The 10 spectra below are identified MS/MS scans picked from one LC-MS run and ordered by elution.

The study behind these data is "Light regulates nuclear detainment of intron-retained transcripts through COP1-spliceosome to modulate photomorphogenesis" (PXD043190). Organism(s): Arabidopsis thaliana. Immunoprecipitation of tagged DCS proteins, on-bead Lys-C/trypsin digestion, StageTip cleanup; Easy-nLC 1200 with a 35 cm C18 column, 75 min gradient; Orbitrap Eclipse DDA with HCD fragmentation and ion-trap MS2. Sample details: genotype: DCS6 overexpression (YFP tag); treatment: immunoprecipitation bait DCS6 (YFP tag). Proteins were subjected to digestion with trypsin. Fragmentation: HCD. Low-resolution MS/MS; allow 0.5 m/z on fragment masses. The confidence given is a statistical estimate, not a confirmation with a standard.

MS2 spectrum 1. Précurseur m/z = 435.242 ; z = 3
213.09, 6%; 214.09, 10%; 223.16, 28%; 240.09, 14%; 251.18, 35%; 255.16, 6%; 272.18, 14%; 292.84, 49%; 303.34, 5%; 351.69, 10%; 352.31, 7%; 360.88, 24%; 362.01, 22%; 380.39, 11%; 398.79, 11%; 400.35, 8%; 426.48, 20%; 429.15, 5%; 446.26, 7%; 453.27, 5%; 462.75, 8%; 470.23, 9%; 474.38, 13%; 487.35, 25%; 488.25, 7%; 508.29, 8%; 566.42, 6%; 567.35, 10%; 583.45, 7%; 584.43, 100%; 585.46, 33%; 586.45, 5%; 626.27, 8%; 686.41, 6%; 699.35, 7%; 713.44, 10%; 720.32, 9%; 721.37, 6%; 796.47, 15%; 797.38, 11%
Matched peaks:
508.29  y4
303.34  y5++
720.32  y6
360.88  y6++
453.27  y8++
584.43  b5
292.84  b5++
699.35  b6
796.47  b7
398.79  b7++
351.69  y6-H2O++
380.39  y7-H2O++
567.35  b5-NH3
585.46  b5 13C
Proposed peptides:
1. REIKGDPAYVR (prob. 85%)
Bond coverage: 4 of 10
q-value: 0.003
Stretches of unproven order: R1-I3, K4-G5, A8-R11

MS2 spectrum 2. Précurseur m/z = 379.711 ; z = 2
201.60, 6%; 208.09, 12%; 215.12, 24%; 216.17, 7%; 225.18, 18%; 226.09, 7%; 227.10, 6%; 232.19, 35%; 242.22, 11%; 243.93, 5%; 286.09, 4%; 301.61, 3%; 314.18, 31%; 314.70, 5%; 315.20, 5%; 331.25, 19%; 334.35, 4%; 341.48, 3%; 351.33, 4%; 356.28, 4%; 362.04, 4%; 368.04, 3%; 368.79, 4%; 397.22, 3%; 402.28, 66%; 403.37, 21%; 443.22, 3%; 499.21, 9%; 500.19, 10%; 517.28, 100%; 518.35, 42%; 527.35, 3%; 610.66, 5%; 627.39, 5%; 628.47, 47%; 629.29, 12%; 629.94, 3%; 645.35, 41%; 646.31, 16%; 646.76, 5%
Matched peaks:
232.19  y2
331.25  y3
402.28  y4
517.28  y5
645.35  y6
242.22  b2
527.35  b5
215.12  y2-NH3
500.19  y5-NH3
627.39  y6-H2O
225.18  b2-NH3
314.18  y3-NH3 or y6-H2O++
403.37  y4 13C
518.35  y5 13C
646.31  y6 13C
Proposed peptides:
1. LQDAVGR (prob. 99%)
Bond coverage: 5 of 6
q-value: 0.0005
Stretches of unproven order: G6-R7

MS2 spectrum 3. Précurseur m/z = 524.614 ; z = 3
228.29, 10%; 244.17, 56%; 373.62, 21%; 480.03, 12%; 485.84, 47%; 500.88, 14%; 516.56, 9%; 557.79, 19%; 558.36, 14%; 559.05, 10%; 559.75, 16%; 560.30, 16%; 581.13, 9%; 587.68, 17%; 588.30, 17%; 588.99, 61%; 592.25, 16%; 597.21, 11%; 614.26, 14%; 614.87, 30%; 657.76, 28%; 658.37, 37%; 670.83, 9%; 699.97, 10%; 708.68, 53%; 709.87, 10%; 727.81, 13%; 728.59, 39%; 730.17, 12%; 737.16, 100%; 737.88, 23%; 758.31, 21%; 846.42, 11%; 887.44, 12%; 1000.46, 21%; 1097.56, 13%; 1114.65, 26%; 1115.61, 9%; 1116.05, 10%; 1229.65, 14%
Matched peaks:
244.17  y2
758.31  y6
887.44  y7
1000.46  y8
500.88  y8++
1114.65  y9
557.79  y9++
614.26  y10++
657.76  y11++
708.68  y12++
737.16  y13++
1097.56  y9-NH3
727.81  y13-H2O++
1115.61  y9 13C
Proposed peptides:
1. VGTSINLEKEQEPK (prob. 99%)
Bond coverage: 9 of 13
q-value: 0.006
Stretches of unproven order: K9-E12, P13-K14

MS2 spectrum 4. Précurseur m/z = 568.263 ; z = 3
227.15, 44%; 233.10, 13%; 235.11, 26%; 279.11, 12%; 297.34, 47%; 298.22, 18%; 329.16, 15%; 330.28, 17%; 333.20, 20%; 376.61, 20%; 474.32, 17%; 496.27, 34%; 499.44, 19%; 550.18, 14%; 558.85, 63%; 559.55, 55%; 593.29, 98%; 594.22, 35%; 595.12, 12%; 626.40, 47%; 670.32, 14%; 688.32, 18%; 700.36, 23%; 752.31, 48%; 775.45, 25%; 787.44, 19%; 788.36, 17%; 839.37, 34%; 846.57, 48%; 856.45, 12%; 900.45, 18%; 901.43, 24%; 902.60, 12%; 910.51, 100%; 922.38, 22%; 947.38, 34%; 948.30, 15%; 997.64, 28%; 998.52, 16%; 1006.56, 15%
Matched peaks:
333.20  y3
496.27  y4
593.29  y5
297.34  y5++
947.38  b9
474.32  b9++
594.22  y5 13C
948.30  b9 13C
Proposed peptides:
1. AGGLM(ox)KEEDYPYTGR (prob. 90%)
Bond coverage: 4 of 14
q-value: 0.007
Stretches of unproven order: A1-D9, T13-R15

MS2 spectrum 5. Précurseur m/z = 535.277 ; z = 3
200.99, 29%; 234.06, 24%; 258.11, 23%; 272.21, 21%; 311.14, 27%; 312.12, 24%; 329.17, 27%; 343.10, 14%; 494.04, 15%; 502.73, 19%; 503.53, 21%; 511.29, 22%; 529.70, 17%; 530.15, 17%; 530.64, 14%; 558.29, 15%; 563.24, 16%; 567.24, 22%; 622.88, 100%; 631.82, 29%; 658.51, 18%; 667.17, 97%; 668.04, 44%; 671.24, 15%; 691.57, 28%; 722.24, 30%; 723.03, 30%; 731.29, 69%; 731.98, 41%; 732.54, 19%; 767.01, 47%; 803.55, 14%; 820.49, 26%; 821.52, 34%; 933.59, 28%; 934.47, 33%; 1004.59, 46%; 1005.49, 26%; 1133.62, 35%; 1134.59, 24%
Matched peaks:
234.06  y2
563.24  y5
691.57  y6
820.49  y7
933.59  y8
1004.59  y9
502.73  y9++
1133.62  y10
567.24  y10++
631.82  y11++
667.17  y12++
731.29  y13++
767.01  y14++
272.21  b3
343.10  b4
671.24  b7
329.17  y3-H2O
494.04  y9-H2O++
558.29  y10-H2O++
529.70  p-H2O+++
1005.49  y9 13C
1134.59  y10 13C
Proposed peptides:
1. AAEAQEALEKESLSK (prob. 99%)
Bond coverage: 11 of 14
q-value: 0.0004
Stretches of unproven order: E11-L13, S14-K15

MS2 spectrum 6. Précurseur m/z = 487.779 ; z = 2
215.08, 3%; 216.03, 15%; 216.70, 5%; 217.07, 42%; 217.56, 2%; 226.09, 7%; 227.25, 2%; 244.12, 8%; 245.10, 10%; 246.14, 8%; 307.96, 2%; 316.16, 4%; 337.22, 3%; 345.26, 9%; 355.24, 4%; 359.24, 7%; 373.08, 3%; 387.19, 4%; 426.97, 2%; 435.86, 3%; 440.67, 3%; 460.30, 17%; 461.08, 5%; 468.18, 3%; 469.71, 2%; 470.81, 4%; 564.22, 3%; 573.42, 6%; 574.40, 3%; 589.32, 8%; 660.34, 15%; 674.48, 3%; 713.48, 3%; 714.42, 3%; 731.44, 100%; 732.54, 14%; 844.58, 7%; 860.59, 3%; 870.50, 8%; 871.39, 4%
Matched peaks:
246.14  y2
359.24  y3
460.30  y4
573.42  y5
674.48  y6
731.44  y7
860.59  y8
244.12  b2
713.48  y7-H2O
226.09  b2-H2O
216.03  a2
732.54  y7 13C
Proposed peptides:
1. NEGTITLVK (prob. 99%)
Bond coverage: 7 of 8
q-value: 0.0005
Stretches of unproven order: V8-K9

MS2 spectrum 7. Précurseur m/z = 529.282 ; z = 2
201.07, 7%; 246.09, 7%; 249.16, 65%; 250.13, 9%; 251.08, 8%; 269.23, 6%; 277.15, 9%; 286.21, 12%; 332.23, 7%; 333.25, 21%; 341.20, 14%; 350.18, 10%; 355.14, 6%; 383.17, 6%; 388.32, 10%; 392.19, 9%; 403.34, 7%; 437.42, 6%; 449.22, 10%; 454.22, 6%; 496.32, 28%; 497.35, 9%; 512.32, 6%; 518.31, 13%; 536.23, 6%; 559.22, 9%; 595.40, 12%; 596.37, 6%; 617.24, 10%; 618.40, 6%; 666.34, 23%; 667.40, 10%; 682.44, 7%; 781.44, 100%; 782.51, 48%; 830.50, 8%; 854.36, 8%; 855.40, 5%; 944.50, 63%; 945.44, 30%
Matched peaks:
246.09  y2
333.25  y3
496.32  y4
595.40  y5
666.34  y6
781.44  y7
944.50  y8
277.15  b2
392.19  b3
249.16  a2
497.35  y4 13C
596.37  y5 13C
667.40  y6 13C
782.51  y7 13C
945.44  y8 13C
Proposed peptides:
1. IYDAVYSVK (prob. 99%)
Bond coverage: 7 of 8
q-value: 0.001
Stretches of unproven order: V8-K9

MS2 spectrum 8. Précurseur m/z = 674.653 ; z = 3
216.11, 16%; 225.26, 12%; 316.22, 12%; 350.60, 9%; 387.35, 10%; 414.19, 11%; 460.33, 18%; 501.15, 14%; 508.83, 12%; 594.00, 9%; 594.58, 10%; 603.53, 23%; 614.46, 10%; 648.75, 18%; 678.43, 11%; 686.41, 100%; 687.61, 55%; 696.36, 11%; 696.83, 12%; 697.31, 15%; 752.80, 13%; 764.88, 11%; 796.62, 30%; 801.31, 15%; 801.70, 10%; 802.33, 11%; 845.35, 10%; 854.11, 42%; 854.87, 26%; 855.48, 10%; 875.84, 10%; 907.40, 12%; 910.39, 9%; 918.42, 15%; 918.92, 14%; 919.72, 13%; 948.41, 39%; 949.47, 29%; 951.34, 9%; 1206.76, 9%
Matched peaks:
460.33  y4
686.41  y6
801.31  y7
948.41  y8
603.53  y10++
696.83  y12++
752.80  y13++
796.62  y14++
854.11  y15++
918.42  y16++
316.22  b2
949.47  y8 13C
Proposed peptides:
1. WEDSIADEKFDPETALR (prob. 99%)
Bond coverage: 10 of 16
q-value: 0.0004
Stretches of unproven order: A6-D7, E8-K9, P12-E13, T14-R17

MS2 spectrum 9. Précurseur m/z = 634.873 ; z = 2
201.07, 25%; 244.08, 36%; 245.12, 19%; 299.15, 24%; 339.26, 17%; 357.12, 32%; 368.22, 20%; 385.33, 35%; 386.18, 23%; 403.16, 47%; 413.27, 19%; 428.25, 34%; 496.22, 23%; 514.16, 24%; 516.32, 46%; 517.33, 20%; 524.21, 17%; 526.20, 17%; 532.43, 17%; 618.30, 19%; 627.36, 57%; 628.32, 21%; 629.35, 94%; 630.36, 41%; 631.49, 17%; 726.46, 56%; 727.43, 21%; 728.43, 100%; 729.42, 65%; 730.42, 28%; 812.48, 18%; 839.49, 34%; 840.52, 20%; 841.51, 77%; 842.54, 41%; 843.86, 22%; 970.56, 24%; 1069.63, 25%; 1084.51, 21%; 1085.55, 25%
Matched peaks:
403.16  y3
516.32  y4
629.35  y5
728.43  y6
841.51  y7
970.56  y8
1084.51  y9
299.15  b3
428.25  b4
524.21  b5-NH3
517.33  y4 13C
630.36  y5 13C
842.54  y7 13C
Proposed peptides:
1. ALNELVILPMR (prob. 99%)
Bond coverage: 7 of 10
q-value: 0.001
Stretches of unproven order: A1-L2, P9-R11

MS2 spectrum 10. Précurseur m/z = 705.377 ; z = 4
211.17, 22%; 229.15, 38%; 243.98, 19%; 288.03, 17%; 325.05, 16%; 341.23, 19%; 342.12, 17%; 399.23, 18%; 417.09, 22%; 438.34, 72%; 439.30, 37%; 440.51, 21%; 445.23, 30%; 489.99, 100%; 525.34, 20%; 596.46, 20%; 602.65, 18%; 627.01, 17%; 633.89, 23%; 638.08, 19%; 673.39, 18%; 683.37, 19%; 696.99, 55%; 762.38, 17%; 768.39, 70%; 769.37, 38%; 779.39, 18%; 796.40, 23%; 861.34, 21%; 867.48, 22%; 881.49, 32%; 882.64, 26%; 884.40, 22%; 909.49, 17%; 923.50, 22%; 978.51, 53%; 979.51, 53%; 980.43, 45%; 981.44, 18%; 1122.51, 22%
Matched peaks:
341.23  y3
438.34  y4
596.46  y6
768.39  y8
881.49  y9
978.51  y10
489.99  y10++
525.34  y11++
779.39  y16++
979.51  y20++
1122.51  y23++
762.38  b7
861.34  b8
445.23  b4-H2O
673.39  b6-H2O
769.37  y8 13C
Proposed peptides:
1. EYGLIDAVIDDGKPGLIAPIGDGTPPPK (prob. 90%)
Bond coverage: 11 of 27
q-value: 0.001
Stretches of unproven order: E1-I5, D6-A7, I9-G12, K13-I17, G21-D22, G23-T24, P26-K28